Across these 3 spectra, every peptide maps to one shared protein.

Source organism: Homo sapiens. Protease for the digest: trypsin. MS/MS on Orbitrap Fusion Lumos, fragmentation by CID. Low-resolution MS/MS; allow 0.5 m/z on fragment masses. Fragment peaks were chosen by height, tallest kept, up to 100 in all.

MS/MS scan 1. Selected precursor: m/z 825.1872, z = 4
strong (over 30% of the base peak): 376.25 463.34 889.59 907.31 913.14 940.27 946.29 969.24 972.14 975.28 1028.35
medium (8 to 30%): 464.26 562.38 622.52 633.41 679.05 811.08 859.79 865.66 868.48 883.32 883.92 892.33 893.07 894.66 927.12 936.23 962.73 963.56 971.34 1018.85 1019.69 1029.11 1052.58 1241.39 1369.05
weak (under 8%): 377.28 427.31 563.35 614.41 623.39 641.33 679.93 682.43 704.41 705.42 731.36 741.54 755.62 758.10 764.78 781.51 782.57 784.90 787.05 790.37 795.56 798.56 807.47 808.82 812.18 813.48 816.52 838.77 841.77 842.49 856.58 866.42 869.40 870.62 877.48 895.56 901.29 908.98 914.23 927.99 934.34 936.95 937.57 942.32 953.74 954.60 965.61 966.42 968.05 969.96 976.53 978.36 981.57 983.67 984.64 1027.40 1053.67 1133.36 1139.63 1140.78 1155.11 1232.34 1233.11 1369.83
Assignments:
* 376.25 = y1 +K[TMT6plex]
* 463.34 = y2 +S
* 562.38 = y3 +V
* 633.41 = y4 +A
* 704.41 = y5 +A
* 622.52 = y10++
* 679.05 = y11++ +L
* 865.66 = y15++
* 908.98 = y16++ +S
* 641.33 = b6
* 784.90 = b14++
* 892.33 = b16++ +NT
* 971.34 = b18++ +SA
* 1028.35 = b19++ +L
* 1241.39 = b23++
* 1369.05 = b26++ +IAA
* 883.32 = b16-H2O++
* 927.12 = b17-H2O++
* 936.23 = b17++ or y17-NH3++
* 377.28 = y1 13C
* 464.26 = y2 13C
* 563.35 = y3 13C
Possible peptides:
1. EVEAVIPDHC[Carbamidomethyl]IFASNTSALPISEIAAVSK[TMT6plex], 99%

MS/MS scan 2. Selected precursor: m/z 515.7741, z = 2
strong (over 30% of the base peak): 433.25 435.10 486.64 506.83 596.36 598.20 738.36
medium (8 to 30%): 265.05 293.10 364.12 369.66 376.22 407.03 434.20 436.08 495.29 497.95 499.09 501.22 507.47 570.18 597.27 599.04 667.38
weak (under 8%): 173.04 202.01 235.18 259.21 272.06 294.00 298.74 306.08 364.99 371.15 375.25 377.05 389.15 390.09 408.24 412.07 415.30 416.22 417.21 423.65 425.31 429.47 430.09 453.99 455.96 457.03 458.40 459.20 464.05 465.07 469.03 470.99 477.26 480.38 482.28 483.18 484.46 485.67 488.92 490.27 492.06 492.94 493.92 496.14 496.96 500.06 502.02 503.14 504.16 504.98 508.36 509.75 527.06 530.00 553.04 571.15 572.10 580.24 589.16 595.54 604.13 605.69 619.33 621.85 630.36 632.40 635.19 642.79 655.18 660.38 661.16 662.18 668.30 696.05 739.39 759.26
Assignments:
* 376.22 = y1 +K[TMT6plex]
* 433.25 = y2 +G
* 596.36 = y3 +Y
* 667.38 = y4 +A
* 738.36 = y5 +A
* 369.66 = y5++
* 293.10 = b2 +YE
* 364.12 = b3 +A
* 435.10 = b4 +A
* 598.20 = b5 +Y
* 655.18 = b6 +G
* 417.21 = b4-H2O
* 580.24 = b5-H2O
* 265.05 = a2
* 570.18 = a5
* 506.83 = parent-H2O++
* 364.99 = b3 13C
* 377.05 = y1 13C
* 434.20 = y2 13C
* 436.08 = b4 13C
* 597.27 = y3 13C
* 599.04 = b5 13C
* 668.30 = y4 13C
* 739.39 = y5 13C
Possible peptides:
1. YEAAYGK[TMT6plex], 99%

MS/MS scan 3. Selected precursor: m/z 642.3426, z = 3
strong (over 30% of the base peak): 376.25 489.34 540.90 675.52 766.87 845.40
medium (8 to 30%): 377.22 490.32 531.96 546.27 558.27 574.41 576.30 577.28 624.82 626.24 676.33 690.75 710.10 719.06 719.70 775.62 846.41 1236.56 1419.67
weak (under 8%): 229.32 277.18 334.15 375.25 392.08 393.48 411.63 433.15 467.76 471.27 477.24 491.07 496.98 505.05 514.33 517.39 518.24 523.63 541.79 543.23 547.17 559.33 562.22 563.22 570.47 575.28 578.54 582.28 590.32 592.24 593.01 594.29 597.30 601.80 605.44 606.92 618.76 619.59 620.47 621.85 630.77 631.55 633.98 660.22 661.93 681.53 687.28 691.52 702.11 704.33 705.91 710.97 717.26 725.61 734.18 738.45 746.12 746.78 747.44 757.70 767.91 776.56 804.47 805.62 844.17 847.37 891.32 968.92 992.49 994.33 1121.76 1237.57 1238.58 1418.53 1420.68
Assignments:
* 376.25 = y1 +K[TMT6plex]
* 489.34 = y2 +L
* 576.30 = y3 +S
* 804.47 = y5 +DL
* 540.90 = y7++ +FE
* 626.24 = y9++ +AV
* 690.75 = y10++ +E
* 334.15 = b3 +ADM[Oxidation]
* 433.15 = b4 +V
* 546.27 = b5 +I
* 845.40 = b8 +EAV
* 992.49 = b9 +F
* 1236.56 = b11 +ED
* 618.76 = b11++
* 675.52 = b12++ +L
* 719.06 = b13++ +S
* 775.62 = b14++ +L
* 531.96 = y7-H2O++
* 710.10 = b13-H2O++
* 766.87 = b14-H2O++
* 377.22 = y1 13C
* 547.17 = b5 13C
* 577.28 = y3 13C
* 805.62 = y5 13C
* 846.41 = b8 13C
* 1237.57 = b11 13C
Possible peptides:
1. ADM[Oxidation]VIEAVFEDLSLK[TMT6plex], 99%

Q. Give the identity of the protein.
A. Trifunctional enzyme subunit alpha, mitochondrial (HADHA, P40939).

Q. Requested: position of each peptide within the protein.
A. ADMVIEAVFEDLSLK (441-455), EVEAVIPDHCIFASNTSALPISEIAAVSK (461-489), YEAAYGK (736-742).

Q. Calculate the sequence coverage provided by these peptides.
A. The peptides cover 51 of the 763 residues, i.e. 7%.